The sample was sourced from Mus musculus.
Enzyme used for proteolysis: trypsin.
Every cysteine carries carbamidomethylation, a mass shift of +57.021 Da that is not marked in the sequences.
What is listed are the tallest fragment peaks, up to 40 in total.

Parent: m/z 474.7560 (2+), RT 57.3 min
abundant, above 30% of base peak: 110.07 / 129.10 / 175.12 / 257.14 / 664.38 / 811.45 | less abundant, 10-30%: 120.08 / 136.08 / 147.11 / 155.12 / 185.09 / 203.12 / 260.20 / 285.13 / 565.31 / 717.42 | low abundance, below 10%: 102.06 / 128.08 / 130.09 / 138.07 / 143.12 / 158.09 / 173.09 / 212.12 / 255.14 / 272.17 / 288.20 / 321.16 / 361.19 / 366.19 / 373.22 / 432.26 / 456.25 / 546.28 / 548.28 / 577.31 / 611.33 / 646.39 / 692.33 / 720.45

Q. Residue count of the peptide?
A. 7 residues in total.

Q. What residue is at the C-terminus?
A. R (arginine).

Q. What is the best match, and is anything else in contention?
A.
1) HFVNLYR, confident

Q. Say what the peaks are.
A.
- 110.07: imm. H
- 120.08: imm. F
- 136.08: imm. Y
- 158.09: y1-NH3
- 175.12: y1
- 257.14: a2
- 285.13: b2
- 321.16: y2-NH3
- 361.19: internal FVN
- 366.19: b3-H2O
- 565.31: y4
- 611.33: b5
- 664.38: y5
- 811.45: y6

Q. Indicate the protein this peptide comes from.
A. 2-oxoglutarate and iron-dependent oxygenase domain-containing protein 3 (Ogfod3, Q9D136), residues 153 to 159.

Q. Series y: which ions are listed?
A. y1, y4, y5 and y6.